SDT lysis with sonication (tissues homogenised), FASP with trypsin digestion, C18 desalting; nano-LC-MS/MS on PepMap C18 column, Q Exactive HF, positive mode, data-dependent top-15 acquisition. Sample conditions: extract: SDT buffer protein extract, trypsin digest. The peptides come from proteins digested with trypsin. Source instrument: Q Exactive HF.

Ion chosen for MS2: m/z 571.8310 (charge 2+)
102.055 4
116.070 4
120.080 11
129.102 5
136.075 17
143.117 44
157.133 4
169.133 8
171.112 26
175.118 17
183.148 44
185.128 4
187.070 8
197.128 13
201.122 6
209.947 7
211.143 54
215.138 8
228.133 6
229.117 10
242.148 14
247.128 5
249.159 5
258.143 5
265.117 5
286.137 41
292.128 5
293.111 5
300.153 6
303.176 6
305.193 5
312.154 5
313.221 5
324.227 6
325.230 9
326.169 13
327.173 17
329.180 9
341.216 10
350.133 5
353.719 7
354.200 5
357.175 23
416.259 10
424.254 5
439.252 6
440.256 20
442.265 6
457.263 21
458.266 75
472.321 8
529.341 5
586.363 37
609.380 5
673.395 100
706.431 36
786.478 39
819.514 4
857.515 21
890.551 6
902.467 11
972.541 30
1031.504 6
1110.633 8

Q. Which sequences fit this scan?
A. GLDALSGIIQR
Certainty: confident

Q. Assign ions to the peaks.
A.
y1 175.118
y2 303.176
y3 416.259
y4 529.341
y5 586.363
y6 673.395
y7 786.478
y8 857.515
y9 972.541
b2 171.112
b3 286.137
b4 357.175
a2 143.117
a3 258.143
a4 329.180
int(AL-CO) 157.133
int(AL) 185.128
int(DA) 187.070
int(LS) 201.122
int(LD) 229.117
int(IQ) 242.148
int(LDA) 300.153

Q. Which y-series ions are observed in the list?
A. y1, y2, y3, y4, y5, y6, y7, y8 and y9.